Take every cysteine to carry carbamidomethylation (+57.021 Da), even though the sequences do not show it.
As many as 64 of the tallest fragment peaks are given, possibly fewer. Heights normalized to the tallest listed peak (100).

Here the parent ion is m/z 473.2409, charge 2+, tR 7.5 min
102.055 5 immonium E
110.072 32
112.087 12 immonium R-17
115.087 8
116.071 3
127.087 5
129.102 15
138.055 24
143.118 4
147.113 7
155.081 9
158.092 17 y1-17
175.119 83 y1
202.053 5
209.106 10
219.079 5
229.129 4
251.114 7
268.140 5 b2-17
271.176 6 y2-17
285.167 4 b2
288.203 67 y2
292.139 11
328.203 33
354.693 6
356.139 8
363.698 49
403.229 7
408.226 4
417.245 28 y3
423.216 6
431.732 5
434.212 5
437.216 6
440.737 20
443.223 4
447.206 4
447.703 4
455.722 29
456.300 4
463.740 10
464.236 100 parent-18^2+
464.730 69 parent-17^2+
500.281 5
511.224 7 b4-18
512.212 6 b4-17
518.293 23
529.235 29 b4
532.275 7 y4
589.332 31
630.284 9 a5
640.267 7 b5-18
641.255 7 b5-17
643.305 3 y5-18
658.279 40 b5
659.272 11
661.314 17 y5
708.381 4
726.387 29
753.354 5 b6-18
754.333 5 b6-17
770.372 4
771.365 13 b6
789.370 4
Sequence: QREDELR
Probability correct: 99%
Formula: C37H64N14O15; Calculated monoisotopic mass: 944.4676 Da; Error: -0.3 ppm; Share of listed intensity explained: 54%; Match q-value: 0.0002; Species: Marchantia polymorpha; Stretches of unproven order: Q1-R2

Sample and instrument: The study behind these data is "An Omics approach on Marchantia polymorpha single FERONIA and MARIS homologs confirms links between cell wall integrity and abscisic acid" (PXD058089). Organism(s): Marchantia polymorpha. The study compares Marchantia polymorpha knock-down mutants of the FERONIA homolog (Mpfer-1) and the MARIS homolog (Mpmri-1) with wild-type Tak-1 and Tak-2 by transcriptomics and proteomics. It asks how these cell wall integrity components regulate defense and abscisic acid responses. Conditions of this sample: run type: fraction series; material: thallus with rhizoids; pooled conditions: Tak-1, Tak-2, Mpfer-1, Mpmri-1; extract: strong cation exchange fractionation; fraction: SCX fraction 8. Cleaved with trypsin. Precursors were fragmented using HCD; instrument: Q Exactive Plus.